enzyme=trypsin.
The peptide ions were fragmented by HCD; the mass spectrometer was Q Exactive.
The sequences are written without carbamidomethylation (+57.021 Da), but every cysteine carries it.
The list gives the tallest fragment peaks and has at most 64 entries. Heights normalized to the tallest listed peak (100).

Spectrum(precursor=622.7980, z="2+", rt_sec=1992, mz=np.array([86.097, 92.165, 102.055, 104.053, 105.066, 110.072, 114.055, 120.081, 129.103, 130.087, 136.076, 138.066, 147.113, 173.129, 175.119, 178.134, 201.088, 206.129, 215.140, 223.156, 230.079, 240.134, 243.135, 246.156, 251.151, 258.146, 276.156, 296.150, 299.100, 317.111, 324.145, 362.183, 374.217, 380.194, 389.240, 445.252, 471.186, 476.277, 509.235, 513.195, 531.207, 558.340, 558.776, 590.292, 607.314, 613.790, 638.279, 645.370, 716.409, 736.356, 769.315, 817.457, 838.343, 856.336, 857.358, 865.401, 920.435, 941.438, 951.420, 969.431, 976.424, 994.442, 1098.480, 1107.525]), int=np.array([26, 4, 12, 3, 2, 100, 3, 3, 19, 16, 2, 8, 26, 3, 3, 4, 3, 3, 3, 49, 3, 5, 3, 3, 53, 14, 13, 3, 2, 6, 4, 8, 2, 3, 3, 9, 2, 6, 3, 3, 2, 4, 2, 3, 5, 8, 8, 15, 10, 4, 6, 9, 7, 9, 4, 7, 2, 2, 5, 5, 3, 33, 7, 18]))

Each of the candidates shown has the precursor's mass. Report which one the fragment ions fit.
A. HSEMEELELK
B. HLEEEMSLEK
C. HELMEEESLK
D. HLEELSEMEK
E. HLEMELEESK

Answer: B (HLEEEMSLEK). b and y ions that find a matching peak: 5 for A, 16 for B, 7 for C, 11 for D and 7 for E.

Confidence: firm
Peak identities: {"imm. L/I": 86.097, "imm. E": 102.055, "imm. M": 104.053, "imm. H": 110.072, "y(1)-H2O": 129.103, "y(1)-NH3": 130.087, "y(1)": 147.113, "int(LE-CO)": 215.140, "a(2)": 223.156, "int(LE)": 243.135, "b(2)": 251.151, "y(2)-H2O": 258.146, "y(2)": 276.156, "b(3)-H2O": 362.183, "b(3)": 380.194, "y(3)": 389.240, "y(4)": 476.277, "b(4)": 509.235, "y(5)-NH3": 590.292, "y(5)": 607.314, "precursor-H2O 2+": 613.790, "b(5)": 638.279, "y(6)": 736.356, "b(6)": 769.315, "b(7)-H2O": 838.343, "y(7)": 865.401, "a(8)": 941.438, "b(8)-H2O": 951.420, "b(8)": 969.431, "y(8)-H2O": 976.424, "y(8)": 994.442, "b(9)": 1098.480, "y(9)": 1107.525}